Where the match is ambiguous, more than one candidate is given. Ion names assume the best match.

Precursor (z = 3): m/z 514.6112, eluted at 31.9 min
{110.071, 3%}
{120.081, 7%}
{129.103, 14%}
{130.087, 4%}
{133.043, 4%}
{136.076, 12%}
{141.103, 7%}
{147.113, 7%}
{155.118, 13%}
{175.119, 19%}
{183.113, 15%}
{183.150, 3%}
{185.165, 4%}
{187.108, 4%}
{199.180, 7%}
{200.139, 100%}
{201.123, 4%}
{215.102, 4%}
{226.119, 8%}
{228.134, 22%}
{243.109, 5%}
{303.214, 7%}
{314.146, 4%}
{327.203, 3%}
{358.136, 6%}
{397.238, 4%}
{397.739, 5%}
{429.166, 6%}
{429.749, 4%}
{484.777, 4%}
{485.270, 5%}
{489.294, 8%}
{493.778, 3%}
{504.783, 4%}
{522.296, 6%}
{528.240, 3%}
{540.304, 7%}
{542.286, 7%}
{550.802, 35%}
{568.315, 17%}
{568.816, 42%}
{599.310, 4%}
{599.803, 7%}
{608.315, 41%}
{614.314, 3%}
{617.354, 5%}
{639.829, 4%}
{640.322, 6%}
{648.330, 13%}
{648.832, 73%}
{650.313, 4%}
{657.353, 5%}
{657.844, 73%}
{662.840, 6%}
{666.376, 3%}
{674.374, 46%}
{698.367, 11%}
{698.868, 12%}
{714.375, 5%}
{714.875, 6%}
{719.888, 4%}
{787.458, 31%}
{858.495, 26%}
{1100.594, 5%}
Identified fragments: {"y1": 175.119, "internal VD-CO": 187.108, "a2": 200.139, "internal VD": 215.102, "b2": 228.134, "internal GGQ": 243.109, "y2": 303.214, "internal GGQA": 314.146, "b3": 327.203, "internal DGGQ": 358.136, "y7++": 429.749, "y8-NH3++": 485.270, "y3": 489.294, "y8++": 493.778, "y9++": 522.296, "y10-NH3++": 542.286, "y10++": 550.802, "y11-H2O++": 599.310, "y11-NH3++": 599.803, "y11++": 608.315, "y4": 617.354, "y5-NH3": 657.353, "y12++": 657.844, "y5": 674.374, "y6": 787.458, "y7": 858.495, "y10": 1100.594}
Best hit: NIVDGGQALGQWKR
P(correct): 99%
Calculated mass: 1540.8110 Da
Precursor error: +0.5 ppm
Share of listed intensity explained: 58%
Backbone bonds with an ion: 12 of 13
Observed mass: 1540.812 Da

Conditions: The sample: run type: standard. Fragmented using HCD. No biological sample was used; the peptides were synthesised.